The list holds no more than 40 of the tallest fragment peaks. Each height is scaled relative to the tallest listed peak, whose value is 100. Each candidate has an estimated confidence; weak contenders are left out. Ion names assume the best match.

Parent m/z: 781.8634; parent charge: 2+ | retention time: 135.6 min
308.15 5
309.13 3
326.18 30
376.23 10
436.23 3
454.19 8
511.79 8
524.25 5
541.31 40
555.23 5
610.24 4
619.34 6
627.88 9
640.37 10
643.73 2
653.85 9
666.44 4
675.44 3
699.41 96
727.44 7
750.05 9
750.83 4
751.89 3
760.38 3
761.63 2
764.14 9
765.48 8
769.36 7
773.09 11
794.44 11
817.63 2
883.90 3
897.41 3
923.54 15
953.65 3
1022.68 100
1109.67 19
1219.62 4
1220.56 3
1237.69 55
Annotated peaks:
y2-H2O: 308.15
y2: 326.18
y3-H2O: 436.23
y3: 454.19
y4-NH3: 524.25
y4: 541.31
y5: 640.37
b3: 666.44
y6: 769.36
precursor-H2O²⁺: 773.09
b4: 794.44
y7: 897.41
b5: 923.54
b6: 1022.68
b7: 1109.67
b8-H2O: 1219.62
b8: 1237.69
Suggested sequence: (tmt)-IC(cam)YQEVSQC(cam)F
Conf.: 99%
Monoisotopic mass: 1561.7108 Da; Precursor mass error: +0.9 ppm; Bond coverage: 6 of 9; Protein match: DNA damage-binding protein 1 (DDB1, Q16531); Protein positions: 724-733; Precursor neutral mass: 1561.712 Da; Cleavage: one end was not made by the enzyme

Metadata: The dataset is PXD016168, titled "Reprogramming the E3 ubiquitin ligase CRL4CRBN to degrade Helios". Sample organism: Homo sapiens. Experimental condition: run type: fraction series; strain: Jurkat; material: cells; health: T-cell acute lymphoblastic leukemia cell line; time: 4 hours; tmt channels: vehicle (DMSO) x3, ALV1 1 µM, ALV2 1 µM; fraction: 16. Peptides were produced with trypsin as the protease. The peptide ions were fragmented by CID; the mass spectrometer was Orbitrap Fusion Lumos. Low-resolution MS/MS; allow 0.5 m/z on fragment masses.